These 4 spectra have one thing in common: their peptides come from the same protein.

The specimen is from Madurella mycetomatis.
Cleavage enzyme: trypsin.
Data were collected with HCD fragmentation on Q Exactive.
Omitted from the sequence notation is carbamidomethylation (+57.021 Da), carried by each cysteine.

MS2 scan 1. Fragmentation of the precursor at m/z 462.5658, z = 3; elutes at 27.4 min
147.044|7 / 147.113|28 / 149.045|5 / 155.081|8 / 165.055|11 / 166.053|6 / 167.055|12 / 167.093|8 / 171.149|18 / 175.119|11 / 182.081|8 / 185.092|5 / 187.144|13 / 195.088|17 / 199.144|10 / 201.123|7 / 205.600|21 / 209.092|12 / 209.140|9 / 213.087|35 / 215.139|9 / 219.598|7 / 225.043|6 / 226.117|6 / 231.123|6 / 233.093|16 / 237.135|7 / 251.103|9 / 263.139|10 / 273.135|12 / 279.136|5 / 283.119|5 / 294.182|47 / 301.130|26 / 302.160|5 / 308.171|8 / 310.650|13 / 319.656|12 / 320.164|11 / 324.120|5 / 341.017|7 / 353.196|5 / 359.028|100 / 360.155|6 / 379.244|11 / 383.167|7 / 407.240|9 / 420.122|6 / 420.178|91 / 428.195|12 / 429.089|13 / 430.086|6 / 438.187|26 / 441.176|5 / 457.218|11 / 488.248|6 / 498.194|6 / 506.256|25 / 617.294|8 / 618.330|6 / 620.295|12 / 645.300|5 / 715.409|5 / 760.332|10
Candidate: HYHVTLEPDFK 99%
Explained peaks:
* 420.178 = b3-H2O+
* 294.182 = y2+
* 147.113 = y1+
* 301.130 = b2+
* 438.187 = b3+
* 506.256 = y4+
* 310.650 = b5-H2O++
* 620.295 = b10++
* 319.656 = b5++
* 273.135 = a2+
* 617.294 = y5-H2O+
* 219.598 = b3++
* 488.248 = y4-H2O+
* 360.155 = int(PDF)
* 283.119 = b2-H2O+

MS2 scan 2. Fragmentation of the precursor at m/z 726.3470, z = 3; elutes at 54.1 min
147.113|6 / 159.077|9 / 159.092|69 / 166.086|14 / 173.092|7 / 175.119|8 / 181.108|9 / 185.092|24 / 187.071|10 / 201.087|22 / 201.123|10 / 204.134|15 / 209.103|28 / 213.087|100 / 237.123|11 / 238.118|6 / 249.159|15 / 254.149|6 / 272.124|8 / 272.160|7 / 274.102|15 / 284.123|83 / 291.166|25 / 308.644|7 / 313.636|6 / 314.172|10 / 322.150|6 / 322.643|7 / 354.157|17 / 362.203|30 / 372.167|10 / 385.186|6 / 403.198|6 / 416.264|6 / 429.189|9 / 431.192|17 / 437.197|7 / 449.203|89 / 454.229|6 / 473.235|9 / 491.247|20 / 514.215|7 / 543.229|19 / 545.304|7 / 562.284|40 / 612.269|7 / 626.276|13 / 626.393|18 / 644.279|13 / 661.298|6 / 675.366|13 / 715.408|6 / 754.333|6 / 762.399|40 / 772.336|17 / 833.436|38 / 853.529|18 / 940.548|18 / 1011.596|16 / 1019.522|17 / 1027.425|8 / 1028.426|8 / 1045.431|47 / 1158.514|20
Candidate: HAYGNTQTGDLWASLAEASGK 99%
Explained peaks:
* 159.092 = immonium W
* 1045.431 = b10+
* 562.284 = y6+
* 762.399 = y8+
* 833.436 = y9+
* 362.203 = y4+
* 209.103 = b2+
* 291.166 = y3+
* 201.087 = int(AE)
* 1158.514 = b11+
* 491.247 = y5+
* 543.229 = b5+
* 354.157 = b3-H2O+
* 772.336 = b7+
* 1019.522 = y10+
* 274.102 = int(TGD)
* 204.134 = y2+
* 675.366 = y7+
* 626.276 = b6-H2O+
* 644.279 = b6+
* 237.123 = y5-H2O++
* 201.123 = int(SL)
* 314.172 = int(LAE)
* 372.167 = b3+
* 181.108 = a2+
* 429.189 = b4+
* 473.235 = y5-H2O+
* 159.077 = int(TG)
* 1028.426 = b10-H2O+ iso1
* 1027.425 = b10-H2O+
* 272.124 = int(AEA)
* 514.215 = b10-H2O++
* 173.092 = y4-NH3++
* 322.643 = b6++
* 272.160 = int(ASL)
* 437.197 = b8++
* 254.149 = int(ASL-H2O)
* 313.636 = b6-H2O++
* 754.333 = b7-H2O+
* 147.113 = y1+

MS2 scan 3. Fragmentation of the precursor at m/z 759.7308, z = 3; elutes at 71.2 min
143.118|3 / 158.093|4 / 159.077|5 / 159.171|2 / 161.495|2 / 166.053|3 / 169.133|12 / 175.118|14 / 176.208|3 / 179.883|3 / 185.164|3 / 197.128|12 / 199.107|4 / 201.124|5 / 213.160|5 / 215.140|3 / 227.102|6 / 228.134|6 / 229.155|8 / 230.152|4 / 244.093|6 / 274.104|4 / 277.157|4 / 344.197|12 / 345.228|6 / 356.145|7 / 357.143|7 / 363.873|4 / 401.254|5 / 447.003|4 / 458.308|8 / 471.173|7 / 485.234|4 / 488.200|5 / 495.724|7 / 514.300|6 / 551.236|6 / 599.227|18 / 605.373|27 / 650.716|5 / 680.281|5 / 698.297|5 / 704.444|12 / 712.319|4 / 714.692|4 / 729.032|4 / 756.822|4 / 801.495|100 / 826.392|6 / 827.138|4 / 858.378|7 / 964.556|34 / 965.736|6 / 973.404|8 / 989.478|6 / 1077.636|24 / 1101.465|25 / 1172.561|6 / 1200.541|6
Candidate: TGDTKPEEDQVLYPVFLGLR 99%
Explained peaks:
* 801.495 = y7+
* 964.556 = y8+
* 605.373 = y5+
* 1101.465 = b10+
* 1077.636 = y9+
* 599.227 = int(PEEDQ)
* 175.118 = y1+
* 344.197 = int(PVF)
* 704.444 = y6+
* 197.128 = int(PV)
* 169.133 = int(PV-CO)
* 458.308 = y4+
* 973.404 = b9+
* 471.173 = int(PEED)
* 357.143 = b4-H2O+
* 858.378 = b8+
* 356.145 = int(PEE)
* 345.228 = y3+
* 227.102 = int(PE)
* 228.134 = int(QV)
* 551.236 = b10++
* 244.093 = int(DQ)
* 1200.541 = b11+
* 514.300 = int(PVFLG)
* 698.297 = int(PEEDQV)
* 401.254 = y7++
* 213.160 = int(VL)
* 159.077 = b2+
* 485.234 = b5-H2O+
* 712.319 = b7-NH3+
* 274.104 = b3+
* 199.107 = int(PE-CO)
* 158.093 = y1-NH3+
* 185.164 = int(VL-CO)

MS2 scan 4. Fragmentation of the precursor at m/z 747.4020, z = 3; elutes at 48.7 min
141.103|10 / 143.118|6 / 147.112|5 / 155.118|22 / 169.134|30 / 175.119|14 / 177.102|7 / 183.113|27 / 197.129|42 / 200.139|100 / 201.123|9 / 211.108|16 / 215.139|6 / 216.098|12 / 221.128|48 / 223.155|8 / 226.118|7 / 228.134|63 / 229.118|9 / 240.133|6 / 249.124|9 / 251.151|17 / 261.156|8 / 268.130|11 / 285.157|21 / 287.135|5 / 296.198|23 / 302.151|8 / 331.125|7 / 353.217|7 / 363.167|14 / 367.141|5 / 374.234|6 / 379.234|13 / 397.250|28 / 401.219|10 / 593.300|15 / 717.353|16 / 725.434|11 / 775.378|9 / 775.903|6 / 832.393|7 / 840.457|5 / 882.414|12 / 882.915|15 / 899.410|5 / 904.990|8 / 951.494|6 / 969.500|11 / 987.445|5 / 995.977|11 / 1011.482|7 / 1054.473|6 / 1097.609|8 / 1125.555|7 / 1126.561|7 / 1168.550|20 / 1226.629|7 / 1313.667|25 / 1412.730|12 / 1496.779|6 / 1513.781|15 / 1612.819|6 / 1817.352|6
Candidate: NIGFPVVTVSEKEDNTIHLK 99%
Explained peaks:
* 200.139 = a2+
* 228.134 = b2+
* 397.250 = y3+
* 1313.667 = y11+
* 296.198 = int(PVV)
* 285.157 = b3+
* 211.108 = b2-NH3+
* 1513.781 = y13+
* 1412.730 = y12+
* 268.130 = b3-NH3+
* 969.500 = y8+
* 725.434 = y6+
* 401.219 = int(GFPV)
* 904.990 = y16++
* 1097.609 = y9+
* 302.151 = int(GFP)
* 331.125 = int(DNT)
* 1126.561 = b11-NH3+
* 1226.629 = y10+
* 951.494 = y8-H2O+
* 1496.779 = y13-NH3+
* 840.457 = y7+
* 147.112 = y1+

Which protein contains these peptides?
Aminopeptidase (MMYC01_204192, A0A175W353).

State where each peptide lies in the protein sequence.
HYHVTLEPDFK (30-40), HAYGNTQTGDLWASLAEASGK (440-460), NIGFPVVTVSEKEDNTIHLK (472-491), TGDTKPEEDQVLYPVFLGLR (498-517).

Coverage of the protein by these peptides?
Coverage by residue: 72 of 883 (8%).